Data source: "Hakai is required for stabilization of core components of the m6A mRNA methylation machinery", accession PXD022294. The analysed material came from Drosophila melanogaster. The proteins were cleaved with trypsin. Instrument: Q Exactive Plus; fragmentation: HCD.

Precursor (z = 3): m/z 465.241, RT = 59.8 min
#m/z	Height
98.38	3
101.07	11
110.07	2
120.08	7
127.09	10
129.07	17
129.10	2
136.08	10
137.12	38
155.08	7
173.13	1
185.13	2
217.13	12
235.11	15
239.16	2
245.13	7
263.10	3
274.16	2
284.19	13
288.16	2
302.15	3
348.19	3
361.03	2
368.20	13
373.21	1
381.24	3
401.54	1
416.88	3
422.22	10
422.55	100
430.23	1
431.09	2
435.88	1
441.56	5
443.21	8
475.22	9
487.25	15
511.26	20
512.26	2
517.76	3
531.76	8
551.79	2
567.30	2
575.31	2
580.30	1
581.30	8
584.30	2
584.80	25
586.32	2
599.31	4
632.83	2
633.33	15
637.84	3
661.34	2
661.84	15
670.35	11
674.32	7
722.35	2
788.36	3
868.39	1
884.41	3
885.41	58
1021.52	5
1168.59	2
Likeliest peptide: AGPFK[Label:13C(6)15N(2)]PNYYR[Label:13C(6)15N(4)]Y, 99%
Mods: a heavy SILAC label on K5 and a heavy SILAC label on R10
Chemical formula: C55[13C]12H90N10[15N]6O16
Calculated mass: 1392.6945 Da
Share of listed intensity explained: 54%
Bond coverage: 8 of 10
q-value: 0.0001
Order taken from the database: R10-Y11
Fragment assignments:
y9^3+: 422.55
y6: 885.41
y8^2+: 584.80
b2: 129.07
y9^2+: 633.33
y10^2+: 661.84
a2: 101.07
Imm-Y: 136.08
y6^2+: 443.21
y4: 674.32
Imm-F: 120.08
y7: 1021.52
y10^3+: 441.56
internal GPF: 302.15
y2: 348.19
internal PFK[Label:13C(6)15N(2)]: 381.24
y5: 788.36
y8: 1168.59
y6-NH3: 868.39